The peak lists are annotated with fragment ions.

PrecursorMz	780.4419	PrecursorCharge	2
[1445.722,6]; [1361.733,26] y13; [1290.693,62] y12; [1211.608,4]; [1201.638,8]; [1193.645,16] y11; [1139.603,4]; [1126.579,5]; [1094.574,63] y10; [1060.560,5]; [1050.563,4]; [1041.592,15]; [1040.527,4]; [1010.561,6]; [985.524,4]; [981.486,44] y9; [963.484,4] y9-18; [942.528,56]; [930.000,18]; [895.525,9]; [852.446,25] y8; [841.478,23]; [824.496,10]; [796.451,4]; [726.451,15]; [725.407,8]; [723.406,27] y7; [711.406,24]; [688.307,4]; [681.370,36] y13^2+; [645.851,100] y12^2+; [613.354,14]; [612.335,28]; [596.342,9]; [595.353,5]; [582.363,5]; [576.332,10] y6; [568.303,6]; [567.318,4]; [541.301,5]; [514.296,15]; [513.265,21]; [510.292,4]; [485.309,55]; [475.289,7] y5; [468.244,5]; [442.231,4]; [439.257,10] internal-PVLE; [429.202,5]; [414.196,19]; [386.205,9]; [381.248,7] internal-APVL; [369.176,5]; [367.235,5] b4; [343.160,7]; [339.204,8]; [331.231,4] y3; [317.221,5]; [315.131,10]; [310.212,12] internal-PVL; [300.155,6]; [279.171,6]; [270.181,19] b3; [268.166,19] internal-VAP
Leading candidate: VVAPVLEEFTGSLAK
Est. probability: 90%
Other possibilities: -
Modified residues: none
Theoretical neutral mass: 1558.8607 Da
Precursor error: +5.5 ppm
Explained intensity: 50%
Cleavages seen: 10 of 14
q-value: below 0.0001
Protein: Uncharacterized protein (MXAN_0144, Q1DFZ6)
Taxon: Myxococcus xanthus
Neutral mass: 1558.869 Da
Probable second peptide in the scan: AGADVVVVLADEC[Carbamidomethyl]VTDLQPAVAK/3 at m/z 780.74, with 315.13 = b4, 317.22 = y3, 414.20 = b5, 485.31 = y5, 513.27 = b6, 612.34 = b7, 711.41 = b8, 726.45 = y7, 841.48 = y8, 895.53 = b10, 942.53 = y9, 1041.59 = y10

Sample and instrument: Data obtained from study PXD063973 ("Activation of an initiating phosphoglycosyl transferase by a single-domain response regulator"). organism=Myxococcus xanthus DK 1622. Recorded for this sample: strain: DK1622 background; material: cells. The protein sample was treated with trypsin for digestion. The instrument in this experiment was Orbitrap Exploris 480; ions were fragmented by HCD.